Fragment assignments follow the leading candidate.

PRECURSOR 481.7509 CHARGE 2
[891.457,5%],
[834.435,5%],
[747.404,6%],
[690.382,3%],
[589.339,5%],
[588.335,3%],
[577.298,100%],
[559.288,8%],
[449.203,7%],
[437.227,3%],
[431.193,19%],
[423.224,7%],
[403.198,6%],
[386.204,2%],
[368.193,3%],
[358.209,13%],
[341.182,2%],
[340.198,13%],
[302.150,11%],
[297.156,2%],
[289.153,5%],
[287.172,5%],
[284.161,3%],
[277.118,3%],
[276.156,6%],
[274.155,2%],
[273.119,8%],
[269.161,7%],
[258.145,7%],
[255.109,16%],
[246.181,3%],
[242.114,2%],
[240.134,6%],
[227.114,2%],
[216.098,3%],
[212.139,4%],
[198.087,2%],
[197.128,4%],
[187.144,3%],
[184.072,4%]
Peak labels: [(276.156, "y2"), (423.224, "y3"), (577.298, "y5"), (289.153, "y5(2+)"), (690.382, "y6"), (747.404, "y7"), (834.435, "y8"), (891.457, "y9"), (216.098, "b3"), (273.119, "b4"), (386.204, "b5"), (258.145, "y2-18"), (559.288, "y5-18"), (437.227, "y9-18(2+)"), (198.087, "b3-18"), (255.109, "b4-18"), (368.193, "b5-18"), (358.209, "a5"), (277.118, "int(FE)"), (302.150, "int(PGF)"), (431.193, "int(PGFE)")]
Proposed peptide: AGSGIPGFEK (confidence 99%)
Monoisotopic mass: 961.4869 Da
Error: +0.4 ppm
Matched intensity: 75%
Bond coverage: 7 of 9
Protein's organism: Chlorobaculum tepidum
Stretches of unproven order: P6-G7, E9-K10

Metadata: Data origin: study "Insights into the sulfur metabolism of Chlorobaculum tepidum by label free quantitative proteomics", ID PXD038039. This one is from Chlorobaculum tepidum TLS. Conditions of this sample: material: whole cell lysate; time: 40 hours post incubation. Digestion: trypsin. Precursor fragmentation: HCD.